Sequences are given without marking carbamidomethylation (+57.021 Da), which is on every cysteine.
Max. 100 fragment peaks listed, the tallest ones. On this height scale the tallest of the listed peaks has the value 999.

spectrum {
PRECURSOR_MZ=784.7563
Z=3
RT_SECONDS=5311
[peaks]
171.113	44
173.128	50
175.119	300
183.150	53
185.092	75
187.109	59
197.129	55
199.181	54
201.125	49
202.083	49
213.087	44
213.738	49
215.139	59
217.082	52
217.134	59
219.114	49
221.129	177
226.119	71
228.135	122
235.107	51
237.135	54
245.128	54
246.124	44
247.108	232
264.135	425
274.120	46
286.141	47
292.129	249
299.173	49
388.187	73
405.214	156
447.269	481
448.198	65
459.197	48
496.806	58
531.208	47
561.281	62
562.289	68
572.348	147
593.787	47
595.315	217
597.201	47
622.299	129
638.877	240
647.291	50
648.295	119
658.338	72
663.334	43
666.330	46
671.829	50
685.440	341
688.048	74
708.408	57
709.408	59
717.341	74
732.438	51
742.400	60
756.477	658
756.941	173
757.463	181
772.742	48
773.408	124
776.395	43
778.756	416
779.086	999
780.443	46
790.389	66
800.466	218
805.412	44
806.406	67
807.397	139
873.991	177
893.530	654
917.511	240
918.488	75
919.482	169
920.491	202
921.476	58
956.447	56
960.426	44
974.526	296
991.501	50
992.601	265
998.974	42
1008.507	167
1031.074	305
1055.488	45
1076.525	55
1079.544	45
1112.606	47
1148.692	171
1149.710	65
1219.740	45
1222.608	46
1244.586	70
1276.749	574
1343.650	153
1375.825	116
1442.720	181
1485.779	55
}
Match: QYLNSFSHVGAGVVHAINAIVR
Confidence in the match: 99%
Alternatives: none found
Molecular formula: C106H166N32O29 | Share of listed intensity explained: 67% | Protein match: Collagen alpha-2(VI) chain (COL6A2, P12110) | Observed mass: 2351.247 Da
Fragment assignments: 175.119 = y1, 572.348 = y5, 685.440 = y6, 756.477 = y7, 893.530 = y8, 447.269 = y8^2+, 992.601 = y9, 496.806 = y9^2+, 1148.692 = y11, 1219.740 = y12, 1276.749 = y13, 638.877 = y13^2+, 1375.825 = y14, 756.941 = y15^2+, 800.466 = y16^2+, 873.991 = y17^2+, 917.511 = y18^2+, 974.526 = y19^2+, 1031.074 = y20^2+, 1112.606 = y21^2+, 292.129 = b2, 405.214 = b3, 1076.525 = b9, 274.120 = b2-H2O, 388.187 = b3-NH3, 960.426 = b8-NH3, 593.787 = b11-H2O^2+, 1244.586 = b12-NH3, 622.299 = b12-H2O^2+, 1343.650 = b13-NH3, 671.829 = b13-H2O^2+, 1442.720 = b14-NH3, 790.389 = b15-NH3^2+, 264.135 = a2, 778.756 = precursor-H2O^3+, 779.086 = precursor-NH3^3+, 202.083 = int NS, 228.135 = int LN, 235.107 = int SF, 237.135 = int HV, 299.173 = int AIN, 459.197 = int SFSH

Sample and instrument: The sample was obtained from Homo sapiens. Sample conditions: material: lung tissue; clinical group: adjacent non-malignant lung tissue; method: nanoLC-MS/MS, Q Exactive Plus, data-dependent, label-free. Fragmentation was done with HCD.